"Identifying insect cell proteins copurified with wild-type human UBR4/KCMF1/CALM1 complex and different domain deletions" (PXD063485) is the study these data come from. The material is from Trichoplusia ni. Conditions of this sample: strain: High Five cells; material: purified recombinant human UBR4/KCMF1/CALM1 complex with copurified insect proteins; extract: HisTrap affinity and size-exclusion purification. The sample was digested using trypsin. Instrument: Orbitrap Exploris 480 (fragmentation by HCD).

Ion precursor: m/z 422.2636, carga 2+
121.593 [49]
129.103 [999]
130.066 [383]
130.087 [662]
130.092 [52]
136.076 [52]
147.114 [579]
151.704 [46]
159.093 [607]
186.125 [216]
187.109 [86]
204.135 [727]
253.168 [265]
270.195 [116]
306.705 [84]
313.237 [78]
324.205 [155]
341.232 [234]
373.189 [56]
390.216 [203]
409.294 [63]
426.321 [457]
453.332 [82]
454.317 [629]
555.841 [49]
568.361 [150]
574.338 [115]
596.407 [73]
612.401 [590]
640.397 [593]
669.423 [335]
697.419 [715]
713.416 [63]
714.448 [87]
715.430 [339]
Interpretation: LRAIWGK 99%
Mods: none | Molecular formula: C40H66N12O8 | Theoretical neutral mass: 842.5127 Da | Intensity explained: 85% | Bond coverage: 5 of 6 | Protein: Large ribosomal subunit protein eL33 (LOC113493012, A0A7E5VE68) | Residues: 116-122 | Observed mass: 842.513 Da
Annotated peaks:
ion	m/z
y1-H2O	129.103
y1-NH3	130.087
y1	147.114
imm. W	159.093
y2-H2O	186.125
y2-NH3	187.109
y2	204.135
b2-NH3	253.168
b2	270.195
a3	313.237
b3-NH3	324.205
b3	341.232
y3-NH3	373.189
y3	390.216
a4	426.321
b4	454.317
y5	574.338
a5	612.401
b5	640.397
a6	669.423
b6	697.419
y6-NH3	713.416